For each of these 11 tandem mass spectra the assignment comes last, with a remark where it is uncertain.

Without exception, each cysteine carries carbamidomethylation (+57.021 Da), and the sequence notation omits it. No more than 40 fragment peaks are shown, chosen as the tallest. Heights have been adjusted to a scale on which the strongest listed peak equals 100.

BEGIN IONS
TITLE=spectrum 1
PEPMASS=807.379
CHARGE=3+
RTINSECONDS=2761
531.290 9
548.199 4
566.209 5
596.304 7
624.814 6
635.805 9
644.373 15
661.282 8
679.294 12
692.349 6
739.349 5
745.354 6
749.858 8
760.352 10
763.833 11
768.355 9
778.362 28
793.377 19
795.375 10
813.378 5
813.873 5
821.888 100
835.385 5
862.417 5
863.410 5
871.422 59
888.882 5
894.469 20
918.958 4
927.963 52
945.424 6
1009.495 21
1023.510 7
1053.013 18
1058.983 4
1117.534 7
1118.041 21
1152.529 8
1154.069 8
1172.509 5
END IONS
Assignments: 531.29 (y4), 644.37 (y5), 894.47 (y7), 1023.51 (y8), 596.30 (y10 2+), 624.81 (y11 2+), 749.86 (y13 2+), 793.38 (y14 2+), 821.89 (y15 2+), 871.42 (y16 2+), 927.96 (y17 2+), 1009.50 (y18 2+), 1053.01 (y19 2+), 1117.53 (y20 2+), 745.35 (y20 3+), 566.21 (b5), 679.29 (b6), 778.36 (b7), 835.39 (b8), 1172.51 (b11), 813.38 (y15-NH3 2+), 862.42 (y16-H2O 2+), 918.96 (y17-H2O 2+), 548.20 (b5-H2O), 661.28 (b6-H2O), 760.35 (b7-H2O), 813.87 (y15-NH3 2+ iso1)
Peptide: ADESYLVGSDLGPAESYLNIER + a sodium ion in place of a proton (+21.982 Da) (site open), probability 90%
Species: Staphylococcus aureus

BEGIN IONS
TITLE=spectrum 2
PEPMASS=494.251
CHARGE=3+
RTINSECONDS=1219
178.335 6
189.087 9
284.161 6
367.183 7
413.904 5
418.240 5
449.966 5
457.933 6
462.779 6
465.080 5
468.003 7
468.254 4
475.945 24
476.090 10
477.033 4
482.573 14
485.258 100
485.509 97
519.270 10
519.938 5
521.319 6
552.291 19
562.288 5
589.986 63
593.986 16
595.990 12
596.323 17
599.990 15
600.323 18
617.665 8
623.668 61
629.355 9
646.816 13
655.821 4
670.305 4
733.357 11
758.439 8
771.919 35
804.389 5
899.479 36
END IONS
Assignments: 418.24 (y4), 733.36 (y7), 367.18 (y7 2+), 655.82 (y12 2+), 562.29 (b5), 646.82 (y12-H2O 2+)
Peptide: VAYVESVNSNGSVR, probability 55%

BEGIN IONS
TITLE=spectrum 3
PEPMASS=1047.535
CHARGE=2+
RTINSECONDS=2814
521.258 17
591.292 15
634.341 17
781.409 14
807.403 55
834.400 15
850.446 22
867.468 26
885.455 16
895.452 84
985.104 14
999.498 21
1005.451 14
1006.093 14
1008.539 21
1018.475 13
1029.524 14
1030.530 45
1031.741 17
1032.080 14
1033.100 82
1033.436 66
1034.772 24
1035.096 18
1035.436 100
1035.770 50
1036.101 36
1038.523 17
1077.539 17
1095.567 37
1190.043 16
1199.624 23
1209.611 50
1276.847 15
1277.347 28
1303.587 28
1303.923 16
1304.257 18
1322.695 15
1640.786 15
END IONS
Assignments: 521.26 (y5), 634.34 (y6), 781.41 (y7), 895.45 (y8), 1008.54 (y9), 1095.57 (y10), 1209.61 (y11), 1322.70 (y12), 885.46 (b8), 999.50 (b9), 1199.62 (b11), 1038.52 (parent-H2O 2+)
Peptide: LLEVDDSLNSINFIDSTAK, probability 90%
Share of listed intensity explained: 29%; Order not fixed by the main ion series: L1-S7, D15-K19

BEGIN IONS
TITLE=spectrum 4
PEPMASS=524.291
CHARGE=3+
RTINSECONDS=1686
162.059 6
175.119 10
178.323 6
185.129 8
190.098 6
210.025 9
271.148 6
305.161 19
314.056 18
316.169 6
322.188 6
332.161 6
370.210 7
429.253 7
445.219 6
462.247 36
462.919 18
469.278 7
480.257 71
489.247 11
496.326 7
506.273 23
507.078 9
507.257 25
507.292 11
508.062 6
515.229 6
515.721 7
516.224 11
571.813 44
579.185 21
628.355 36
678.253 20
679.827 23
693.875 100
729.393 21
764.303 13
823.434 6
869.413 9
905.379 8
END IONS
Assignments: 175.12 (y1), 507.29 (y9 2+), 571.81 (y10 2+), 628.36 (y11 2+), 693.88 (y12 2+), 462.92 (y12 3+), 729.39 (y13 2+), 185.13 (b2), 316.17 (b3), 429.25 (b4), 496.33 (y4-NH3)
Peptide: IAMIETLNN[+0.9840]GKPIR, probability 70% / IAMIETLN[+0.9840]NGKPIR, probability 15%
These differ only in where the modification sits.
Species: Staphylococcus aureus

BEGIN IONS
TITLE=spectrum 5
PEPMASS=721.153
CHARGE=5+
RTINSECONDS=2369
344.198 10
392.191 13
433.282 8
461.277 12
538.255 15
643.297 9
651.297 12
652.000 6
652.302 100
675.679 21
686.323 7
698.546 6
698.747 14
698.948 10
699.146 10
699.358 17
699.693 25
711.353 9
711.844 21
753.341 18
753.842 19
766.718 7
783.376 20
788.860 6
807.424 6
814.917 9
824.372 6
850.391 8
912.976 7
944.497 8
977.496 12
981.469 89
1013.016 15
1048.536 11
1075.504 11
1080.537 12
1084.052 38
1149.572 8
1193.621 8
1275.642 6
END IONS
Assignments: 651.30 (y6), 850.39 (y8), 1075.50 (y10), 538.26 (y10 2+), 652.30 (y12 2+), 753.34 (y14 2+), 788.86 (y15 2+), 824.37 (y16 2+), 944.50 (b8), 814.92 (b14 2+), 912.98 (b16 2+), 977.50 (b17 2+), 1013.02 (b18 2+), 1048.54 (b19 2+), 1084.05 (b20 2+), 1149.57 (b21 2+), 643.30 (y12-H2O 2+), 753.84 (y14 2+ iso1)
Peptide: EKETEIITPQISQMPVEAAAMPMPQAQSTDSNK with an M+1 precursor, probability 90%
Share of listed intensity explained: 48%; Species: Staphylococcus aureus; Order not fixed by the main ion series: E1-T8, P9-M14, P15-V16, P22-M23, P24-Q25, A26-Q27, S28-K33

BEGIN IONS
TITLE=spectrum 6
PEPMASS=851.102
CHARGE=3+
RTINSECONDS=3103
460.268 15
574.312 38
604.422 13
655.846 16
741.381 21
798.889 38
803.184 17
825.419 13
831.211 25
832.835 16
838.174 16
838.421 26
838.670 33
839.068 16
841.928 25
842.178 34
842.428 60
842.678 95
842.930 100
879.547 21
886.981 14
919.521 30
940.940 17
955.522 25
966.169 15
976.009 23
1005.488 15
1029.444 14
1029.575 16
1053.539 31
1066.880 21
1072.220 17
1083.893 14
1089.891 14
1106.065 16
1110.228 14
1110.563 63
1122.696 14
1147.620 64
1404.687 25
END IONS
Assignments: 919.52 (y9), 460.27 (y9 2+), 1147.62 (y11), 574.31 (y11 2+), 655.85 (y12 2+), 798.89 (y15 2+), 976.01 (y18 2+), 955.52 (b8), 1404.69 (b12), 825.42 (b7-NH3)
Peptide: MLNEIQILNN[+0.9840]GYPMPSVGLGVYK, probability 70% / MLNEIQILN[+0.9840]NGYPMPSVGLGVYK, probability 15%
These differ only in where the modification sits.

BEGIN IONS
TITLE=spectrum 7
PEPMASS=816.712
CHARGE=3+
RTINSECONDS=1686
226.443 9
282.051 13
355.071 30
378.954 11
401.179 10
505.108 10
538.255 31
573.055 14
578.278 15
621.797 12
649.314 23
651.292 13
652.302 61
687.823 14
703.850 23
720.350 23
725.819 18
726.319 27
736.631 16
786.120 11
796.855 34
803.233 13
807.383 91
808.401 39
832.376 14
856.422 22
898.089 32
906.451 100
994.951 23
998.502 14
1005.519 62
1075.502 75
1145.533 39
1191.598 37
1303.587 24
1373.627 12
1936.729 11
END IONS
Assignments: 651.29 (y6), 1075.50 (y10), 538.26 (y10 2+), 1303.59 (y12), 652.30 (y12 2+), 725.82 (y13 2+), 796.86 (y15 2+), 832.38 (y16 2+), 994.95 (y19 2+), 856.42 (b8), 998.50 (b10), 1145.53 (b11), 1373.63 (b13), 726.32 (y13 2+ iso1)
Peptide: ISQMPVEAAAM[+15.9949]PMPQAQSTDSNK, probability 90%
Share of listed intensity explained: 40%; Species: Staphylococcus aureus; Order not fixed by the main ion series: I1-M4, P5-E7, P12-M13, P14-Q17, S18-K23

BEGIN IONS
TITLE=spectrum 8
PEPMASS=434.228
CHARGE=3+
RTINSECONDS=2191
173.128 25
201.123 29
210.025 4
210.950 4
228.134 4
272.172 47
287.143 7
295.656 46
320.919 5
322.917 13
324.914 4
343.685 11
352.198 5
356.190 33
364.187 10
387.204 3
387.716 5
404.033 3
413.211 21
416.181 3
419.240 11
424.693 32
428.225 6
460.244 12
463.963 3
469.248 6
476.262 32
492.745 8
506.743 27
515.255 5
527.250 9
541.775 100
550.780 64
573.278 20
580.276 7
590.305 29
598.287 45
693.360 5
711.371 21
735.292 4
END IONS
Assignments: 272.17 (y2), 419.24 (y3), 476.26 (y4), 590.31 (y5), 295.66 (y5 2+), 352.20 (y6 2+), 387.72 (y7 2+), 469.25 (y8 2+), 550.78 (y9 2+), 201.12 (b2), 364.19 (b3), 527.25 (b4), 598.29 (b5), 711.37 (b6), 573.28 (y5-NH3), 287.14 (y5-NH3 2+), 343.69 (y6-NH3 2+), 580.28 (b5-H2O), 693.36 (b6-H2O), 173.13 (a2), 428.23 (parent-H2O 3+), 228.13 (internal-LN)
Peptide: SLYYALNGFPR, probability 99%
Share of listed intensity explained: 61%; Species: Staphylococcus aureus; Order not fixed by the main ion series: S1-L2, P10-R11

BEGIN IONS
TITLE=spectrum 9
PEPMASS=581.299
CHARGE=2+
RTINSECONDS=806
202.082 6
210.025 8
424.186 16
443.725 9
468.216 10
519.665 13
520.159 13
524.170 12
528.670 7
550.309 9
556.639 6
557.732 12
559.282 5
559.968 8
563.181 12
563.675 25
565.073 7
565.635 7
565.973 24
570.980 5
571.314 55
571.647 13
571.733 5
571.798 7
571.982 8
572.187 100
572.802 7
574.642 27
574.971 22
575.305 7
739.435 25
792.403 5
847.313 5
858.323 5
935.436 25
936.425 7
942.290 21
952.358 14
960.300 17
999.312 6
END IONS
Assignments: 935.44 (y8), 468.22 (y8 2+)
Peptide: LINYDTTHGK, probability 30%

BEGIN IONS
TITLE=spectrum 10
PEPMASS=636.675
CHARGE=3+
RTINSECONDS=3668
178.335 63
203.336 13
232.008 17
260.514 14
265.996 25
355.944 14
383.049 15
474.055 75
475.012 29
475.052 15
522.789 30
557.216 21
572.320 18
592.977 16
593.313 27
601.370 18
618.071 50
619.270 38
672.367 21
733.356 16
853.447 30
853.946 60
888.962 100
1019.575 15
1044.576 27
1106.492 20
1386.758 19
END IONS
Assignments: 601.37 (b6), 1044.58 (b10)
Peptide: VFLLGATNEVVEAAQYAL, probability 60%

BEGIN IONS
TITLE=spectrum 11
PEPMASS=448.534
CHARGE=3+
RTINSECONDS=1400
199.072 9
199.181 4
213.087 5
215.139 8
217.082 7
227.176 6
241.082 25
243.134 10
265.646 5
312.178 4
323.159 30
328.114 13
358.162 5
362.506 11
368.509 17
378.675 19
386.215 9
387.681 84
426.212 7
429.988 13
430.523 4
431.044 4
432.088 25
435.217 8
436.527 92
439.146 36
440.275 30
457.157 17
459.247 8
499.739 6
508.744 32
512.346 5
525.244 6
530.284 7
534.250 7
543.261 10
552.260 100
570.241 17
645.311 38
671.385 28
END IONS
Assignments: 312.18 (y2), 459.25 (y3), 530.28 (y4), 265.65 (y4 2+), 645.31 (y5), 323.16 (y5 2+), 378.68 (y6 2+), 435.22 (y7 2+), 499.74 (y8 2+), 362.51 (y9 3+), 426.21 (y7-H2O 2+), 534.25 (y9-H2O 2+), 241.08 (b2-H2O), 328.11 (b3-H2O), 457.16 (b4-H2O), 570.24 (b5-H2O)
Peptide: EESELE[-18.0106]DAFHR, probability 45% / E[-18.0106]ESELEDAFHR, probability 20% / EE[-18.0106]SELEDAFHR, probability 15%
These differ only in where the modification sits.
Species: Staphylococcus aureus

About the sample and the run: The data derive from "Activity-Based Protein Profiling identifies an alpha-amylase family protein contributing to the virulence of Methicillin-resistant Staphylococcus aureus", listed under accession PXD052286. Sample species: Staphylococcus aureus. Activity-based protein profiling was used to find active retaining glycosidases in methicillin-resistant Staphylococcus aureus as possible drug targets. Live USA300 JE2 cells were labelled with a cocktail of three biotinylated glycosidase probes or with DMSO vehicle, in three biological replicates, and the probe-bound proteins were enriched on streptavidin and identified by LC-MS/MS. Candidate enzymes were then tested by CRISPRi silencing for growth, biofilm formation and virulence. Sample details: strain: USA300 JE2; material: cells; medium: tryptic soy agar with 100 mM MgCl2; time: 24 h growth; extract: streptavidin enrichment of probe-labelled proteins. Digestion: trypsin. MS/MS on LTQ Orbitrap, fragmentation by CID.